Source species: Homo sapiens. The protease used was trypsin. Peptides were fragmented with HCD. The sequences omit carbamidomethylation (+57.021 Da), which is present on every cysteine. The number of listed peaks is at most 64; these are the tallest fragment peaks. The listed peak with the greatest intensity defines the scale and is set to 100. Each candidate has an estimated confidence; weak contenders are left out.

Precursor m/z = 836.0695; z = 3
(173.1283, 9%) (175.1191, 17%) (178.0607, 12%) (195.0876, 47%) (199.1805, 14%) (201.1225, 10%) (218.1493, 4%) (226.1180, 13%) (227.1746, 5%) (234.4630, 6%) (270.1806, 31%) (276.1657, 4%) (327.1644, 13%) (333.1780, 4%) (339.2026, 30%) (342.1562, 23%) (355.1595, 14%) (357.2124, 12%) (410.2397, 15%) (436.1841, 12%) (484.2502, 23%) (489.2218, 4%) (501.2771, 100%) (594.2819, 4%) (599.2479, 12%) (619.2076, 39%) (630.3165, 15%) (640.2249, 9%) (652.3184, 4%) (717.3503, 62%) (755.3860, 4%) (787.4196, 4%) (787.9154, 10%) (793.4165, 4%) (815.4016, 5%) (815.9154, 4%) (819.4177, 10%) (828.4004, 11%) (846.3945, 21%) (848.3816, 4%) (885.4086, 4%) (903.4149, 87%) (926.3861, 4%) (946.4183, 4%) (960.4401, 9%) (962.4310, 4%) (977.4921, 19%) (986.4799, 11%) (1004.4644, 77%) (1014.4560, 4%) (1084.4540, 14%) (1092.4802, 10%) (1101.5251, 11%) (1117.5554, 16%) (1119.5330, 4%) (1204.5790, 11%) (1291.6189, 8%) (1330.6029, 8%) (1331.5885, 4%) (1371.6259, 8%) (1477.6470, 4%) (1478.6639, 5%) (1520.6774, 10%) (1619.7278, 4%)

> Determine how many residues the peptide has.
Length: 23 residues.

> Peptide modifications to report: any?
Yes, the peptide bears carbamylation on the N-terminus.

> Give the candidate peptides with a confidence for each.
[Carbamyl]-IISANGCKVDNSSLTGESEPQTR
Certainty: 0.99

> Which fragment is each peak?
{"internal IS-CO": 173.13, "y(1)": 175.12, "internal IS": 201.12, "internal PQ": 226.12, "b(2)": 270.18, "y(2)": 276.17, "internal PQT": 327.16, "b(3)-H2O": 339.20, "internal EPQ": 355.16, "b(3)": 357.21, "b(4)-H2O": 410.24, "y(4)-NH3": 484.25, "y(4)": 501.28, "y(11)-NH3++": 594.28, "y(5)": 630.32, "y(6)": 717.35, "y(7)": 846.39, "y(8)-H2O": 885.41, "y(8)": 903.41, "y(9)": 1004.46, "b(10)": 1101.53, "y(10)": 1117.56, "y(11)": 1204.58, "y(12)": 1291.62, "b(13)-H2O": 1371.63, "y(14)": 1520.68}